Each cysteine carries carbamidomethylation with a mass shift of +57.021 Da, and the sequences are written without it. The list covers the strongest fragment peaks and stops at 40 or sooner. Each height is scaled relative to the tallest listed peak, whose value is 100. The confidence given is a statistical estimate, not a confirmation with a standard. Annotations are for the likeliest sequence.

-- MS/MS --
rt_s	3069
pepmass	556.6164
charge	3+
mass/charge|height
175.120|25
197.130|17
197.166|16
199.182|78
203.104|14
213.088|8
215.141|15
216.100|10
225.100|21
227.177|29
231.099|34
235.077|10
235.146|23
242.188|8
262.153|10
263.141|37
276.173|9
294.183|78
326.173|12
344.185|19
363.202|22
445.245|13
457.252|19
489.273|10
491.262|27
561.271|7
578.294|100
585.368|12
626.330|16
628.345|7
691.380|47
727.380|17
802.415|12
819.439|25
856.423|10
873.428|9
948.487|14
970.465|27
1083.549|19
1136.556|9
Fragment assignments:
- 175.120: y1
- 199.182: a2
- 203.104: TE-CO internal
- 213.088: TE-H2O internal
- 216.100: SQ internal
- 227.177: b2
- 231.099: TE internal
- 235.077: SM(+15.99) internal
- 262.153: y2
- 363.202: y3
- 491.262: y4
- 561.271: y5-NH3
- 578.294: y5
- 691.380: y6
- 802.415: y7-NH3
- 819.439: y7
- 948.487: y8
- 1136.556: y10
Top hit: LIASM(+15.99)STEQLSQTSR (0.99)
Mods: oxidation on M5 | Calculated mass: 1666.8196 Da | Mass error: +4.7 ppm | Residues whose order the peaks leave open: A3-M5, S6-T7

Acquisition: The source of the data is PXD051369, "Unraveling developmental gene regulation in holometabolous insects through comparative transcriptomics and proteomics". organism=Bombyx mori. Conditions of this sample: material: whole animal; time: egg, freshly laid (white); stage: egg. Proteolytic enzyme: trypsin. Tandem mass spectra were obtained on Orbitrap Exploris 480 by means of HCD fragmentation.